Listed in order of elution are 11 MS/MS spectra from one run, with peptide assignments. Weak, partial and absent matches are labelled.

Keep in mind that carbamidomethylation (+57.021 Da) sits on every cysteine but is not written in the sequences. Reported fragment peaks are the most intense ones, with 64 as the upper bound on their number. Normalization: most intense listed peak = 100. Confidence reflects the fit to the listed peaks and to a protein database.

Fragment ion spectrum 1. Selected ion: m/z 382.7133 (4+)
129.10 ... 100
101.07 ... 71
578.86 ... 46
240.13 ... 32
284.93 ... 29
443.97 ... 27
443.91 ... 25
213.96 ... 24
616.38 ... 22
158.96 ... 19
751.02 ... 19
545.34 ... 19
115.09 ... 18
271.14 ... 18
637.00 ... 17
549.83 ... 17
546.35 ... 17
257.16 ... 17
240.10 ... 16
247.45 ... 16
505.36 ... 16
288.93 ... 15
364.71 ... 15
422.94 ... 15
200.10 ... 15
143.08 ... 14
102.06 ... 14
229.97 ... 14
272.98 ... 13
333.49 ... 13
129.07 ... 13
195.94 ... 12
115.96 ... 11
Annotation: 545.34 [y_5+] | 616.38 [y_6+] | 257.16 [b_2+] | 129.10 [y_1-H2O+] | 240.13 [b_2-NH3+] | 101.07 [immonium Q] | 102.06 [immonium E]
Putative peptide: KQQEQAAQAAAQKK
ID confidence: 0.60

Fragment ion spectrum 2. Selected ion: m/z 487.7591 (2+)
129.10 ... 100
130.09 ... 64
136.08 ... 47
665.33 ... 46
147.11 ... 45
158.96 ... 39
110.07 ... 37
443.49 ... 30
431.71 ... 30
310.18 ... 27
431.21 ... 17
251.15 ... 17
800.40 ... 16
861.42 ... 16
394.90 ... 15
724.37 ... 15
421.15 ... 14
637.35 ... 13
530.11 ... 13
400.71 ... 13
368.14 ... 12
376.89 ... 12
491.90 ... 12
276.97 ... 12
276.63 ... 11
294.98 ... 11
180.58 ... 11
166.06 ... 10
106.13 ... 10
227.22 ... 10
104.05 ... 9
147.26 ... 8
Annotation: 147.11 [y_1+] | 310.18 [y_2+] | 861.42 [y_6+] | 431.21 [y_6++] | 251.15 [b_2+] | 665.33 [b_5+] | 129.10 [y_1-H2O+] | 130.09 [y_1-NH3+] | 637.35 [a_5+] | 110.07 [immonium H] | 136.08 [immonium Y]
Putative peptide: LHREEYK
ID confidence: 0.75

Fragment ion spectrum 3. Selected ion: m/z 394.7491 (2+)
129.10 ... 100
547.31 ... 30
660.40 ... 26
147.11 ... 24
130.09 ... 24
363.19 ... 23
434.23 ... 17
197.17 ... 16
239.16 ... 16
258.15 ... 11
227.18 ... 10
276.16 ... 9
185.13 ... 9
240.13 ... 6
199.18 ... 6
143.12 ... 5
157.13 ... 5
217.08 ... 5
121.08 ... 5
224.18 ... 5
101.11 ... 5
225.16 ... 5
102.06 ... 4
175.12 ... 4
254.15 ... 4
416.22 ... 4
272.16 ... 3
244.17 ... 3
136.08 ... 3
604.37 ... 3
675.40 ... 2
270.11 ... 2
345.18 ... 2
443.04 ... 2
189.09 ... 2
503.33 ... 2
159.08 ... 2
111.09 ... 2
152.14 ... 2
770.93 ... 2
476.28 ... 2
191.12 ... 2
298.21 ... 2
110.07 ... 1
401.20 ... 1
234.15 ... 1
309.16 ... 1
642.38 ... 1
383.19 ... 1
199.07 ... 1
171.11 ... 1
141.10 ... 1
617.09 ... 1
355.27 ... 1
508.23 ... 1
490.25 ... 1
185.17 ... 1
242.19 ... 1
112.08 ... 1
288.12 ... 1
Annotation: 147.11 [y_1+] | 276.16 [y_2+] | 363.19 [y_3+] | 434.23 [y_4+] | 547.31 [y_5+] | 660.40 [y_6+] | 242.19 [b_2+] | 355.27 [b_3+] | 642.38 [b_6+] | 129.10 [y_1-H2O+] | 130.09 [y_1-NH3+] | 258.15 [y_2-H2O+] | 345.18 [y_3-H2O+] | 416.22 [y_4-H2O+] | 224.18 [b_2-H2O+] | 225.16 [b_2-NH3+] | 101.11 [a_1+] | 157.13 [LA-CO internal] | 159.08 [AS internal] | 185.13 [LA internal] | 189.09 [SE-CO internal] | 199.07 [SE-H2O internal] | 199.18 [LL-CO internal] | 217.08 [SE internal] | 227.18 [LL internal] | 254.15 [LAS-H2O internal] | 270.11 [ASE-H2O internal] | 272.16 [LAS internal] | 288.12 [ASE internal] | 298.21 [LLA internal] | 401.20 [LASE internal] | 102.06 [immonium E]
Putative peptide: KLLASEK
ID confidence: 0.98

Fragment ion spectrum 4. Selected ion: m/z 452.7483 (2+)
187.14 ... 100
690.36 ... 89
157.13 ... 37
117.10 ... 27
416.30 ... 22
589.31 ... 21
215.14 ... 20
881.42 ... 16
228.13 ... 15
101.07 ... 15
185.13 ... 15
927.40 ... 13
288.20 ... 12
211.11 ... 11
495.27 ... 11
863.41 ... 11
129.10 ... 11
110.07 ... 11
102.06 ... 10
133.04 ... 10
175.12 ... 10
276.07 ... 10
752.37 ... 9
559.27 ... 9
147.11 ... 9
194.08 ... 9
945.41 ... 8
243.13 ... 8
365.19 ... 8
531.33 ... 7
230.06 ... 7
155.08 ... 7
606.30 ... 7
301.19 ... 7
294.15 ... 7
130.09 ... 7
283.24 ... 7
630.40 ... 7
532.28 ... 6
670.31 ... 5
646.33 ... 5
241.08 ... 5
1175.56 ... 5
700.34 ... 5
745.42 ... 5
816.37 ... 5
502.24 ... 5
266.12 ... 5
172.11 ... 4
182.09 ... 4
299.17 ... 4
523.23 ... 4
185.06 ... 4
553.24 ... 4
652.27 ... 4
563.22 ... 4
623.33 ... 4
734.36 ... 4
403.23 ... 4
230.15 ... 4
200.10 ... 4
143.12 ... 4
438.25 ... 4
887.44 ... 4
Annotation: none made
Putative peptide: no peptide assigned
Part of the spectrum fits: VQALEEQGHAM(ox)K, 3+, precursor 452.89. Ions: 147.11 [y_1+] | 228.13 [b_2+] | 294.15 [y_2+] | 299.17 [b_3+] | 365.19 [y_3+] | 502.24 [y_4+] | 816.37 [y_7+] | 945.41 [y_8+]

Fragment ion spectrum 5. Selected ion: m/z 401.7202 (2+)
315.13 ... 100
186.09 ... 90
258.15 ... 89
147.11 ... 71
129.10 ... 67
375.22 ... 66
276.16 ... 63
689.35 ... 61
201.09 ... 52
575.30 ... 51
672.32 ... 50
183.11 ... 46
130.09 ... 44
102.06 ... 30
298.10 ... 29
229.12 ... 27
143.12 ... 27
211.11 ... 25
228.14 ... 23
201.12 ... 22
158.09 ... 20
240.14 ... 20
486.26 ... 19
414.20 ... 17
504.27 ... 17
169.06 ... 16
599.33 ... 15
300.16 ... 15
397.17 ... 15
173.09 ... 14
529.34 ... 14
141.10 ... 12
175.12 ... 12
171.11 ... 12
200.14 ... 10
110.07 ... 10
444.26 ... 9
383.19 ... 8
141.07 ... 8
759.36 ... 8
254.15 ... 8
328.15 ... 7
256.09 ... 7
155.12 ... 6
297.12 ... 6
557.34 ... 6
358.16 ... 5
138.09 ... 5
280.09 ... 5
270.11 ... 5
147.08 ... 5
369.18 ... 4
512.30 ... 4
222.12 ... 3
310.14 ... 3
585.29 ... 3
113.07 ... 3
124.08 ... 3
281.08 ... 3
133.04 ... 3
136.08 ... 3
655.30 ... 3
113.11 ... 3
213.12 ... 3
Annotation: 147.11 [y_1+] | 276.16 [y_2+] | 375.22 [y_3+] | 504.27 [y_4+] | 575.30 [y_5+] | 689.35 [y_6+] | 228.14 [b_2+] | 129.10 [y_1-H2O+] | 130.09 [y_1-NH3+] | 258.15 [y_2-H2O+] | 486.26 [y_4-H2O+] | 672.32 [y_6-NH3+] | 211.11 [b_2-NH3+] | 200.14 [a_2+] | 158.09 [NA-CO internal] | 173.09 [AE-CO internal] | 186.09 [NA internal] | 201.09 [AE internal] | 201.12 [EV-CO internal] | 229.12 [EV internal] | 297.12 [NAE-H2O internal] | 300.16 [AEV internal] | 315.13 [NAE internal] | 358.16 [EVE internal] | 414.20 [NAEV internal] | 102.06 [immonium E]
Putative peptide: INAEVEK
ID confidence: 0.98

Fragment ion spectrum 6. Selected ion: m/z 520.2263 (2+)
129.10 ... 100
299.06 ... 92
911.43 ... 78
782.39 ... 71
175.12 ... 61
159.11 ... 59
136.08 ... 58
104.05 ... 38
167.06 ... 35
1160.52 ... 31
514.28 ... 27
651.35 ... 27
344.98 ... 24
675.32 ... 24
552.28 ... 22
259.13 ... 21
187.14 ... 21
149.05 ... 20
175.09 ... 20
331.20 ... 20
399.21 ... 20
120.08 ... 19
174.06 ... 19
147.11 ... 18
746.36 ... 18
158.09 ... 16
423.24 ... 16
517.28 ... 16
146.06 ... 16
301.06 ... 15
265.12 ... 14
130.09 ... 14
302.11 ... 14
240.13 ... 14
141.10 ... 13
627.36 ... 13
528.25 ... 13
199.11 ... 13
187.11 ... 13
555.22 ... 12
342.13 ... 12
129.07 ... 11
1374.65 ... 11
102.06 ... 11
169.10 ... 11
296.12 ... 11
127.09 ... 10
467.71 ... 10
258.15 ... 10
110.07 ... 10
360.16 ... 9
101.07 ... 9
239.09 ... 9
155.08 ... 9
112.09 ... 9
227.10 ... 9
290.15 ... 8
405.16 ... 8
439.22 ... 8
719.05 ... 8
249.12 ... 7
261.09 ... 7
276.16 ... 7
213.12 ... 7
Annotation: 147.11 [y_1+] | 439.22 [y_3+] | 129.10 [y_1-H2O+] | 130.09 [y_1-NH3+] | 258.15 [y_2-H2O+] | 259.13 [y_2-NH3+] | 175.09 [a_2+] | 102.06 [immonium E] | 104.05 [immonium M] | 136.08 [immonium Y]
Putative peptide: MAGPEDYEK
ID confidence: 0.35

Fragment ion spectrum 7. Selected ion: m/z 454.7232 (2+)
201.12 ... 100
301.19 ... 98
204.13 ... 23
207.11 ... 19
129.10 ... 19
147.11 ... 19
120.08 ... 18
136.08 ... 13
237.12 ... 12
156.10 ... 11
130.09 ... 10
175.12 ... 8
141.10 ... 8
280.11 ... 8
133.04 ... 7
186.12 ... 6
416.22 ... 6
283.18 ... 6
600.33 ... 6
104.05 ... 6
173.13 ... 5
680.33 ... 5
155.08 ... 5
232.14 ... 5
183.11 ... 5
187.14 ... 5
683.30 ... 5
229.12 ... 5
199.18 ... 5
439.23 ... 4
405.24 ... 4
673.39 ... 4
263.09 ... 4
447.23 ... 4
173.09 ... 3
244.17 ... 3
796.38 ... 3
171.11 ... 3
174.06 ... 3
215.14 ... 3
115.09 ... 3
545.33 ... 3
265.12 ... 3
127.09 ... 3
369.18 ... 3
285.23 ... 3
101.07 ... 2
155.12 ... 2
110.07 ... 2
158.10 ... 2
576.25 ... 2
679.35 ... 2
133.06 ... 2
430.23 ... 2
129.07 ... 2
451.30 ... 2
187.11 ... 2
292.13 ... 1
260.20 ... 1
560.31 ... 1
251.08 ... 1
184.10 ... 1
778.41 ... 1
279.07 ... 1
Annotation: 147.11 [y_1+] | 204.13 [y_2+] | 301.19 [y_3+] | 416.22 [y_4+] | 680.33 [y_6+] | 229.12 [b_2+] | 129.10 [y_1-H2O+] | 130.09 [y_1-NH3+] | 186.12 [y_2-H2O+] | 187.11 [y_2-NH3+] | 283.18 [y_3-H2O+] | 201.12 [a_2+] | 127.09 [PG-CO internal] | 155.08 [PG internal] | 187.14 [IT-CO internal] | 215.14 [IT internal] | 237.12 [TY-CO internal] | 265.12 [TY internal] | 136.08 [immonium Y]
Putative peptide: DITYDPGK
ID confidence: 0.85

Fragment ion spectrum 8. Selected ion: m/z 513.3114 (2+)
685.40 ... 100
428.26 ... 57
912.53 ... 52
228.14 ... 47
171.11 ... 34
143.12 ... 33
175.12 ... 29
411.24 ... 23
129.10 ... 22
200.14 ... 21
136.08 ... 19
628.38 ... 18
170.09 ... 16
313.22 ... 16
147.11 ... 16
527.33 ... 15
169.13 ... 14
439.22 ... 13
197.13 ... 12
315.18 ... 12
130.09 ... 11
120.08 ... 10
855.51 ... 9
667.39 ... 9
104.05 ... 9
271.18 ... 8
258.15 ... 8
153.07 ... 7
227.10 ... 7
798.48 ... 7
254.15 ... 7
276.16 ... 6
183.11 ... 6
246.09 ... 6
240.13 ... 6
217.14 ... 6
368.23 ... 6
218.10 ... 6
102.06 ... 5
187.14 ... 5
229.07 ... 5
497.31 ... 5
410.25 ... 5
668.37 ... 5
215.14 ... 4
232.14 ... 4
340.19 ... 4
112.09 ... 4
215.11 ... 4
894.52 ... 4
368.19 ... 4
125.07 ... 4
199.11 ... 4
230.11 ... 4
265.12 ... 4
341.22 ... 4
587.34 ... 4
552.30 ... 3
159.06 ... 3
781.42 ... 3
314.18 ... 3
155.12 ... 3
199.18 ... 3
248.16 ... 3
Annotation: none made
Putative peptide: unassigned

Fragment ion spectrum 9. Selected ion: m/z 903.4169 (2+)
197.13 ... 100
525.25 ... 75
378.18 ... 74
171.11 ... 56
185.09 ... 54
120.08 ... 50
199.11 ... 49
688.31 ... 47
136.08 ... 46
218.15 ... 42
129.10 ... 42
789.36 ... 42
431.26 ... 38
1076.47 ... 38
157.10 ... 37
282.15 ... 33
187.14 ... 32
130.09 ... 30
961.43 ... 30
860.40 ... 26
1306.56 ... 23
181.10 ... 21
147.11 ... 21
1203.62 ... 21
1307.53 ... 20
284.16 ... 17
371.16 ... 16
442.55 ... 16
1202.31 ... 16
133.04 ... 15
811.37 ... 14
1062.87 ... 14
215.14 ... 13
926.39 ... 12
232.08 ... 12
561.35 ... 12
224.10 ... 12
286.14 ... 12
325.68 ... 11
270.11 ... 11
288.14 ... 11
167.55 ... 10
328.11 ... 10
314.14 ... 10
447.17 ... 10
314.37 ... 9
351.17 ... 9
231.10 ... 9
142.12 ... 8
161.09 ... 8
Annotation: none made
Putative peptide: no reliable match

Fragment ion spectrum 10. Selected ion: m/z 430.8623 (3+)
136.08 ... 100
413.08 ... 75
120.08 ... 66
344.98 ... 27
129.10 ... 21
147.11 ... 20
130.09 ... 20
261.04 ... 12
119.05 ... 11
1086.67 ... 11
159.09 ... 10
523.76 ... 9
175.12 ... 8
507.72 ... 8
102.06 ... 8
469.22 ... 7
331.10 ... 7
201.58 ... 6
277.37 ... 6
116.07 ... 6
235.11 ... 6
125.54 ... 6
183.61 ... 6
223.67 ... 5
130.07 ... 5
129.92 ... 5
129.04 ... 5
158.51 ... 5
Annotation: none made
Putative peptide: none found

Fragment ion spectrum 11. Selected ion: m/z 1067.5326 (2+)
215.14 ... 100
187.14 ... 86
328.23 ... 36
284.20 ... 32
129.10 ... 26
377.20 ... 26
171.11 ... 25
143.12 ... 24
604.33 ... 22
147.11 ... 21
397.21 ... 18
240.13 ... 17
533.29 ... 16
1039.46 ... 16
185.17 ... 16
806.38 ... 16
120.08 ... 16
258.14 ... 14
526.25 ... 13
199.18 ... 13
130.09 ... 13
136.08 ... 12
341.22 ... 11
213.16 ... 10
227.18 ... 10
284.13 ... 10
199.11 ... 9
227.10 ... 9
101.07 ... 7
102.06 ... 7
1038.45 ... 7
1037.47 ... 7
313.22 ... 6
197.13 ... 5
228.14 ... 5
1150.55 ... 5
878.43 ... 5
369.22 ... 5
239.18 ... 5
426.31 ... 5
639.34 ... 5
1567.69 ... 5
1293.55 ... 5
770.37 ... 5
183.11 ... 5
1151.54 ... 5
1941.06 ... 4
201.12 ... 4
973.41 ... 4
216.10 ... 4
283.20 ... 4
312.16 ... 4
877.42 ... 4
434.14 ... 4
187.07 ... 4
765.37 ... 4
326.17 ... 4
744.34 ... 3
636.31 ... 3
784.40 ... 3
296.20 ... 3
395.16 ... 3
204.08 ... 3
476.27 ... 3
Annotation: none made
Putative peptide: unknown

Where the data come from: Experimental condition: organism: Treponema sp. T19; material: cell pellet. Proteins were subjected to digestion with trypsin. MS used: Q Exactive.